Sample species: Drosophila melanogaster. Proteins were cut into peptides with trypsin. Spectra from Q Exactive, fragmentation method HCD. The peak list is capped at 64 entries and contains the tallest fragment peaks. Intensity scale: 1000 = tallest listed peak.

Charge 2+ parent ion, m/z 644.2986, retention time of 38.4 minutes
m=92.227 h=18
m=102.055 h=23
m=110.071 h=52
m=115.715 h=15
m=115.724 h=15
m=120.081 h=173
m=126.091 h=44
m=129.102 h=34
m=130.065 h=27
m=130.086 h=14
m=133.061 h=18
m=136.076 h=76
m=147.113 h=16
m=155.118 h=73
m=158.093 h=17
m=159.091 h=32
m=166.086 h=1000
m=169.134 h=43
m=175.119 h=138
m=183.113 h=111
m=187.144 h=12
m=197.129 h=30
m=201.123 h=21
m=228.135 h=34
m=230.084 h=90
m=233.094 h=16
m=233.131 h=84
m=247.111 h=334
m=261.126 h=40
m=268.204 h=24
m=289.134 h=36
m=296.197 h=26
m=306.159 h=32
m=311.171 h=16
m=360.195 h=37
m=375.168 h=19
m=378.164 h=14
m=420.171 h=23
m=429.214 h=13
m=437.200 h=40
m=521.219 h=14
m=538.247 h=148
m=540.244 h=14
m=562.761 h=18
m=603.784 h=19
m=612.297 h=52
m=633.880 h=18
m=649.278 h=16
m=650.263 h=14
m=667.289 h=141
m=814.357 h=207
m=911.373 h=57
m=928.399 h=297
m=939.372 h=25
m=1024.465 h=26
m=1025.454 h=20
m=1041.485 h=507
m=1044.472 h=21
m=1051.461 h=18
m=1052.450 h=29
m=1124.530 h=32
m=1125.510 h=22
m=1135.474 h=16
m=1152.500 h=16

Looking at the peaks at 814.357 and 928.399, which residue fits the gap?
A gap of 114.042 fits asparagine (N), residue mass 114.043.

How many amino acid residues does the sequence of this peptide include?
Number of residues: 10.

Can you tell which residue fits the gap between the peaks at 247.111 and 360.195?
Gap 113.084: leucine or isoleucine (L/I), residue mass 113.084.

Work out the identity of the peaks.
102.055 -> imm. E | 120.081 -> imm. F | 158.093 -> y1-NH3 | 175.119 -> y1 | 183.113 -> b2-CH4SO | 228.135 -> internal-LN | 233.094 -> internal-TM | 233.131 -> internal-M[+15.9949]L-CO | 247.111 -> b2 | 261.126 -> internal-M[+15.9949]L | 289.134 -> y2-NH3 | 296.197 -> b3-CH4SO | 306.159 -> y2 | 360.195 -> b3 | 375.168 -> internal-M[+15.9949]LN | 378.164 -> internal-FET | 420.171 -> y3-NH3 | 437.200 -> y3 | 521.219 -> y4-NH3 | 538.247 -> y4 | 612.297 -> prec-CH4SO^2 | 649.278 -> y5-H2O | 650.263 -> y5-NH3 | 667.289 -> y5 | 814.357 -> y6 | 911.373 -> y7-NH3 | 928.399 -> y7 | 1024.465 -> y8-NH3 | 1041.485 -> y8

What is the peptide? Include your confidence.
VM[+15.9949]LNFETMMR, almost certain

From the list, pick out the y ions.
y1, y2, y3, y4, y5, y6, y7 and y8.

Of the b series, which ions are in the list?
b2 and b3.